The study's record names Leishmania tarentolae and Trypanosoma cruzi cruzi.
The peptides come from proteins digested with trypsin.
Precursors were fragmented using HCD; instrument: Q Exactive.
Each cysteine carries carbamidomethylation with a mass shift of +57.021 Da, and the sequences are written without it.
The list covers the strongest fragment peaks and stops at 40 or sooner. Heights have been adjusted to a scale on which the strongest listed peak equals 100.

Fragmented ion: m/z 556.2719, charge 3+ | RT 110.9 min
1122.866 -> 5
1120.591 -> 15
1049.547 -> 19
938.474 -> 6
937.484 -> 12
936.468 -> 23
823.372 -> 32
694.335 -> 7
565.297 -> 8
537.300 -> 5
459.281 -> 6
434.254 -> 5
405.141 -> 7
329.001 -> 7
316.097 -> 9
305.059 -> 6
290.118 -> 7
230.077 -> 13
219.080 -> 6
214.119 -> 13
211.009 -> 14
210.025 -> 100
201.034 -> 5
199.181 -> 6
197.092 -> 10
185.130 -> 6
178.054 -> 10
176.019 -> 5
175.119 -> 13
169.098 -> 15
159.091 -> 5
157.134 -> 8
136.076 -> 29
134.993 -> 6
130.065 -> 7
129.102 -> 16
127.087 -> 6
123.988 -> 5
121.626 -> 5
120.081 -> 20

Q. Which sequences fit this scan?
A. VNDSMALIEEMKMR
Assignment confidence: 99%

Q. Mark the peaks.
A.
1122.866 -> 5 n/a
1120.591 -> 15 y9
1049.547 -> 19 y8
938.474 -> 6 n/a
937.484 -> 12 n/a
936.468 -> 23 y7
823.372 -> 32 y6
694.335 -> 7 y5
565.297 -> 8 y4
537.300 -> 5 n/a
459.281 -> 6 n/a
434.254 -> 5 y3
405.141 -> 7 int. DSMA
329.001 -> 7 n/a
316.097 -> 9 n/a
305.059 -> 6 n/a
290.118 -> 7 int. SMA
230.077 -> 13 n/a
219.080 -> 6 n/a
214.119 -> 13 b2
211.009 -> 14 n/a
210.025 -> 100 n/a
201.034 -> 5 n/a
199.181 -> 6 n/a
197.092 -> 10 b2-NH3
185.130 -> 6 n/a
178.054 -> 10 n/a
176.019 -> 5 n/a
175.119 -> 13 y1
169.098 -> 15 n/a
159.091 -> 5 n/a
157.134 -> 8 n/a
136.076 -> 29 n/a
134.993 -> 6 n/a
130.065 -> 7 n/a
129.102 -> 16 n/a
127.087 -> 6 n/a
123.988 -> 5 n/a
121.626 -> 5 n/a
120.081 -> 20 n/a

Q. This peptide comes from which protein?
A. Pentacotripeptide-repeat region of PRORP domain-containing protein (LtaPh_2017200, A0A640KET7, Leishmania tarentolae), residues 255 to 268.